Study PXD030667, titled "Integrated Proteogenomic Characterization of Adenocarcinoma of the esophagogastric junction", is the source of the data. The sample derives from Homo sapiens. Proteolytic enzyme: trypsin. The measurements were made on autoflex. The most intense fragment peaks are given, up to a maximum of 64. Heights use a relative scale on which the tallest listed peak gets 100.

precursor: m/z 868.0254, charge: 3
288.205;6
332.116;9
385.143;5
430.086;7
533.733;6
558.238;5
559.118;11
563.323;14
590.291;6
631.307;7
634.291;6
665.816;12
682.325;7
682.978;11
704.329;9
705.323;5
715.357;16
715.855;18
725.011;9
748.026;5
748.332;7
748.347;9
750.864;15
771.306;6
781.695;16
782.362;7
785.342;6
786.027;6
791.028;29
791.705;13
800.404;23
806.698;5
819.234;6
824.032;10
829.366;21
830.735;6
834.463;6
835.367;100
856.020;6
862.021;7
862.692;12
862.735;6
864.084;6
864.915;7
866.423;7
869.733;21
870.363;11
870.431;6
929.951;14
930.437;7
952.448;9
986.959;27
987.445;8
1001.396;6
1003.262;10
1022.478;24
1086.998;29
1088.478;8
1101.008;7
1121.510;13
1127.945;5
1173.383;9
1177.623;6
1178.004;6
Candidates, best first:
1. C[+57.0215]GSGPVHISGQHLVAVEEDAES[+79.9663]ED | 90%
Theoretical neutral mass: 2601.0690 Da
Precursor mass error: -5.6 ppm
Matched intensity: 46%
Backbone bonds with an ion: 10 of 23
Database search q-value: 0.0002
Source protein: Nucleophosmin (NPM1, P06748)
Location: 104-127
Specificity: one end was not made by the enzyme
Order not shown by the fragments: C1-V6, H7-G10, Q11-L13, E18-D19, S22-D24
What each peak is:
  430.086 y3
  559.118 y4
  1003.262 y8
  1173.383 y10
  558.238 b6
  952.448 b10
  665.816 b13(2+)
  715.357 b14(2+)
  750.864 b15(2+)
  800.404 b16(2+)
  864.915 b17(2+)
  986.959 b19(2+)
  1022.478 b20(2+)
  1086.998 b21(2+)
  1121.510 b22-H3PO4(2+)
  835.367 parent-H3PO4(3+)
  862.021 parent-H2O(3+)
  715.855 b14(2+)+i